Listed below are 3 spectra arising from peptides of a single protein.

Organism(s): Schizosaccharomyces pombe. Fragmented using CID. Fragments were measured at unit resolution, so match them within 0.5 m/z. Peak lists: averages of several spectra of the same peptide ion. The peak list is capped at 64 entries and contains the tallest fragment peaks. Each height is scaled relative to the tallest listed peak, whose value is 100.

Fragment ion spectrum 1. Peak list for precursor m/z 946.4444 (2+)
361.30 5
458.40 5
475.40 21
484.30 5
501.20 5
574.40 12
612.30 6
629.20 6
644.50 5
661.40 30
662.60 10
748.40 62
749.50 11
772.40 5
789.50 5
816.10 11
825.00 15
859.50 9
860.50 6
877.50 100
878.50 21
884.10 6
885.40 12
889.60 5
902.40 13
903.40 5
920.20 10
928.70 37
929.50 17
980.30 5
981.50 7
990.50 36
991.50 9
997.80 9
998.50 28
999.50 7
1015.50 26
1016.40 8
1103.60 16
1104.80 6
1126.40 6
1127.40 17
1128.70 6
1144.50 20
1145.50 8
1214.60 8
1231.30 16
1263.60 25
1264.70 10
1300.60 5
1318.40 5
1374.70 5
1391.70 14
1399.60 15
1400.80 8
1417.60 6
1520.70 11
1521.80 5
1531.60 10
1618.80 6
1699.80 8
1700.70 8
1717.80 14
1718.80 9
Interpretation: NEQEQC[+57.0215]LIESSVNSVR [0.99]
Ions assigned:
361.30,y3 +SVR
475.40,y4 +N
574.40,y5 +V
661.40,y6 +S
748.40,y7 +S
877.50,y8 +E
990.50,y9 +I
1103.60,y10 +L
1263.60,y11 +C[+57.0215]
1391.70,y12 +Q
1520.70,y13 +E
825.00,y14^2 +Q
889.60,y15^2 +E
501.20,b4
629.20,b5 +Q
902.40,b7 +C[+57.0215]L
1015.50,b8 +I
1144.50,b9 +E
1417.60,b12 +SSV
1531.60,b13 +N
1618.80,b14 +S
1717.80,b15 +V
1374.70,y12-NH3
816.10,y14-H2O^2
484.30,b4-NH3
612.30,b5-NH3
772.40,b6-NH3
885.40,b7-NH3
998.50,b8-NH3
1126.40,b9-H2O
1127.40,b9-NH3
1214.60,b10-NH3
1300.60,b11-H2O
1399.60,b12-H2O
1699.80,b15-H2O
662.60,y6 isotope
749.50,y7 isotope
878.50,y8 isotope
903.40,b7 isotope
991.50,y9 isotope
999.50,b8-NH3 isotope
1016.40,b8 isotope
1145.50,b9 isotope
1264.70,y11 isotope
1521.80,y13 isotope
1718.80,b15 isotope

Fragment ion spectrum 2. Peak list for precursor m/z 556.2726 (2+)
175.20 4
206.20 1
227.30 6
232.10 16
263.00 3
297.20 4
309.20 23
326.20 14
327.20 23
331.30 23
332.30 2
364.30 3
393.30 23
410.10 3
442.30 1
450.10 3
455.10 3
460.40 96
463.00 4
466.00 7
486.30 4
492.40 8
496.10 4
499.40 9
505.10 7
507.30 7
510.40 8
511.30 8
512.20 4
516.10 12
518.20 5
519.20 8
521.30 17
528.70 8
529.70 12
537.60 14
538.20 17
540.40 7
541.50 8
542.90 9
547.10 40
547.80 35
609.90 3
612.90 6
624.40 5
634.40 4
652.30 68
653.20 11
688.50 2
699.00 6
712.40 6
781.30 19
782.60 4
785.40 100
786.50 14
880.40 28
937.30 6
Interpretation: Q[-17.0265]SQPEVEVGR [0.99]
Ions assigned:
175.20,y1 +R
232.10,y2 +G
331.30,y3 +V
460.40,y4 +E
785.40,y7 +PEV
393.30,y7^2
327.20,b3 +Q[-17.0265]SQ
652.30,b6 +PEV
781.30,b7 +E
880.40,b8 +V
937.30,b9 +G
442.30,y4-H2O
309.20,b3-H2O
634.40,b6-H2O
547.10,parent-H2O^2
653.20,b6 isotope
786.50,y7 isotope

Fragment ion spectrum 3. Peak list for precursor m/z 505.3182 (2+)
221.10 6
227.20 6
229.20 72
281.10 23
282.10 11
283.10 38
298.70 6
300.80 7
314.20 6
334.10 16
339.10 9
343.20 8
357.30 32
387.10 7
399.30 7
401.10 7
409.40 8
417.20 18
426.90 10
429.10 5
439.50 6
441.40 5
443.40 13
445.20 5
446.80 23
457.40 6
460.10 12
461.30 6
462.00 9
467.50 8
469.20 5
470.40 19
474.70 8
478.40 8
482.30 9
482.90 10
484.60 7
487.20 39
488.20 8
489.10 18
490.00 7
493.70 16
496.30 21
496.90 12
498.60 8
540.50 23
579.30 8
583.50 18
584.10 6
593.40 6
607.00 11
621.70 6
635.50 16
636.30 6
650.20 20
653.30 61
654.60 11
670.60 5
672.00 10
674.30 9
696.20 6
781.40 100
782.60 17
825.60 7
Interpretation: SPEILLKPL [0.99]
Ions assigned:
229.20,y2 +PL
357.30,y3 +K
470.40,y4 +L
583.50,y5 +L
825.60,y7 +EI
462.00,y8^2 +P
314.20,b3 +SPE
653.30,b6 +ILL
781.40,b7 +K
635.50,b6-H2O
399.30,a4
496.30,parent-H2O^2
782.60,b7 isotope

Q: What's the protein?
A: Actin-related protein 2/3 complex subunit 4 (arc4, Q92352).

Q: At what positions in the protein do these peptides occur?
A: QSQPEVEVGR (33-42), SPEILLKPL (43-51), NEQEQCLIESSVNSVR (56-71).

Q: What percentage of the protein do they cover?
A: That is 35 of 168 residues, so 21%.